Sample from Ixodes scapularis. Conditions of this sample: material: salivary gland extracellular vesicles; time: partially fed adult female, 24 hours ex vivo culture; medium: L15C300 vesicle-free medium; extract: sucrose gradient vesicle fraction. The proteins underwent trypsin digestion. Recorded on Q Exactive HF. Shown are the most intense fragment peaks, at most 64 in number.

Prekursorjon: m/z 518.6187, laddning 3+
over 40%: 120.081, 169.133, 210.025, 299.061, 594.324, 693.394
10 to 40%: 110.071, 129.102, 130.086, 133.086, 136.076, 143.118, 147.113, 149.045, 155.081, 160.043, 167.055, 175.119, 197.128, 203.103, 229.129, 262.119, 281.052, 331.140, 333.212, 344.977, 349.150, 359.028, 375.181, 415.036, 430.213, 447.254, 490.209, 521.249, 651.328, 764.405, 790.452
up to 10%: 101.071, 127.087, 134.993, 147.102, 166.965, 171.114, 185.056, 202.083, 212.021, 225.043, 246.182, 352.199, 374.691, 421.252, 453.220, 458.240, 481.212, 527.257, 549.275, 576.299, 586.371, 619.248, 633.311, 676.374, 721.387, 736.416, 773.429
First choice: GGQTHLGLPVFNSVK (prob. 99%)
Chemical formula: C70H112N20O20; Precursor error: -1.2 ppm; Source protein: Putative succinyl-coa synthetase alpha subunit (A0A4D5REK4); Residues: 102-116; Protein's organism: Ixodes scapularis; Order taken from the database: G1-H5, L6-G7
Explained peaks:
101.071,imm. Q
110.071,imm. H
120.081,imm. F
129.102,y1-H2O+
130.086,y1-NH3+
147.113,y1+
246.182,y2+
331.140,internal FNS-H2O
333.212,y3+
349.150,internal FNS
352.199,internal THL
447.254,y4+
453.220,a5+
458.240,internal PVFN
481.212,b5+
594.324,y5+
633.311,b7-H2O+
651.328,b7+
676.374,y6-NH3+
693.394,y6+
764.405,b8+
773.429,y7-NH3+
790.452,y7+